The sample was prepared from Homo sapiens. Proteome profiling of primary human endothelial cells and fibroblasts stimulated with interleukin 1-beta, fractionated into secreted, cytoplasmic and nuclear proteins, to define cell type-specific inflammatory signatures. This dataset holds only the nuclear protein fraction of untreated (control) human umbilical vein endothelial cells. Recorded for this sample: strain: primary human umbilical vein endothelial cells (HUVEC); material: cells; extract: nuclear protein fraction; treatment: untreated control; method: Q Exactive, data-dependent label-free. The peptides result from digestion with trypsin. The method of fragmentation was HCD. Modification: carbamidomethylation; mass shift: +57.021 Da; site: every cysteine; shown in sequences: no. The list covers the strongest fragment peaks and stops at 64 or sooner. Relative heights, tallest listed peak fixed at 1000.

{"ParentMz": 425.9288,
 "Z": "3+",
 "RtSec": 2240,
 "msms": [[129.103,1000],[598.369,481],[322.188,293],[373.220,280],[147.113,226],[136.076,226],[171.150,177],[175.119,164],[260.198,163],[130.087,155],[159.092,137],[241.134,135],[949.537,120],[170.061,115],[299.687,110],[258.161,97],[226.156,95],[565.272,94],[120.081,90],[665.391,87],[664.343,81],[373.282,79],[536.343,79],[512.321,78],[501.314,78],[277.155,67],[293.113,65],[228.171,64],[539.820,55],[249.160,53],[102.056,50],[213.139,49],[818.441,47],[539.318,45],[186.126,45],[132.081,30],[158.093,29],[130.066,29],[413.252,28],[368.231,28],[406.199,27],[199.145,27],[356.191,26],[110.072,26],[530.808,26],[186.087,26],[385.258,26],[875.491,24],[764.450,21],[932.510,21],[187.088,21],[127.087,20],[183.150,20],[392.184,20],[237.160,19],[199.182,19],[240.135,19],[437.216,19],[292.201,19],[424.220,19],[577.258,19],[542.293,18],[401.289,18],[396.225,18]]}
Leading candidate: VVKGQVEYLLK
Confidence in the match: 99%
Calculated monoisotopic mass: 1274.7598 Da
Explained intensity: 47%
Cleavages seen: 8 of 10
Protein: Chromobox protein homolog 5 (CBX5, P45973)
Protein positions: 30-40
Organism: Homo sapiens
Precursor neutral mass: 1274.765 Da
Labelled peaks: {"y1-H2O": 129.103, "y1": 147.113, "Imm-Y": 136.076, "a2": 171.150, "y2": 260.198, "y1-NH3": 130.087, "y8": 949.537, "y5": 665.391, "y3": 373.282, "y4": 536.343, "b5": 512.321, "y9^2+i": 539.820, "Imm-E": 102.056, "y9^2": 539.318, "internal-VKGQ": 413.252, "internal-EYL": 406.199, "b2": 199.145, "y9-NH3^2": 530.808, "y7-NH3": 875.491, "y6": 764.450, "y8-NH3": 932.510, "internal-VEY": 392.184}